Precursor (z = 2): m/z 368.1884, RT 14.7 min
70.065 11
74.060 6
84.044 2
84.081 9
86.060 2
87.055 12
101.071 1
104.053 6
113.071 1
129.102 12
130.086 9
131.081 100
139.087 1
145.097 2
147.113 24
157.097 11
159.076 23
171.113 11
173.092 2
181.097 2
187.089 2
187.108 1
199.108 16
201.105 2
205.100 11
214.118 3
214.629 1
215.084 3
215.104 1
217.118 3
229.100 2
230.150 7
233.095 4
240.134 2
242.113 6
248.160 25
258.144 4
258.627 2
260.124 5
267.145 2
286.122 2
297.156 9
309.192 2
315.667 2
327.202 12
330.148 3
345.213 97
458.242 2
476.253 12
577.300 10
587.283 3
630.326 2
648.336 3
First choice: SATMPTK
Reliability: 99%
Mods: none | Molecular formula: C30H54N8O11S | Precursor mass error: -1.4 ppm | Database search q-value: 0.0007 | Measured neutral mass: 734.362 Da | Peptide ends: one end was not made by the enzyme
What each peak is: 70.065 (Imm-P) | 74.060 (Imm-T) | 84.081 (Imm-K-NH3) | 104.053 (Imm-M) | 129.102 (y1-H2O) | 130.086 (y1-NH3) | 131.081 (a2) | 145.097 (internal AT-CO) | 147.113 (y1) | 159.076 (b2) | 171.113 (internal PT-CO) | 173.092 (internal AT) | 181.097 (internal PT-H2O) | 199.108 (internal PT) | 201.105 (internal MP-CO) | 205.100 (internal TM-CO) | 215.084 (internal TM-H2O) | 229.100 (internal MP) | 230.150 (y2-H2O) | 233.095 (internal TM) | 242.113 (b3-H2O) | 248.160 (y2) | 260.124 (b3) | 315.667 (y6-H2O++) | 327.202 (y3-H2O) | 330.148 (internal TMP) | 345.213 (y3) | 458.242 (y4-H2O) | 476.253 (y4) | 577.300 (y5) | 630.326 (y6-H2O) | 648.336 (y6)

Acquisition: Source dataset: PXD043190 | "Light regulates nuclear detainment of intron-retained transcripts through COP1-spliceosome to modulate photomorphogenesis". Source species: Arabidopsis thaliana. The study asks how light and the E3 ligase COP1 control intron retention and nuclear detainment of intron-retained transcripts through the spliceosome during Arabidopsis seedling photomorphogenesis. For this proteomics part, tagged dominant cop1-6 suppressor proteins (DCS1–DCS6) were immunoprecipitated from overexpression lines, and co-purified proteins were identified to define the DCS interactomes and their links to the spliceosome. Conditions of this sample: genotype: DCS2 overexpression (YFP tag); treatment: immunoprecipitation bait DCS2 (YFP tag). Proteins were cut into peptides with trypsin. The spectra come from Orbitrap Fusion, and fragmentation was by HCD.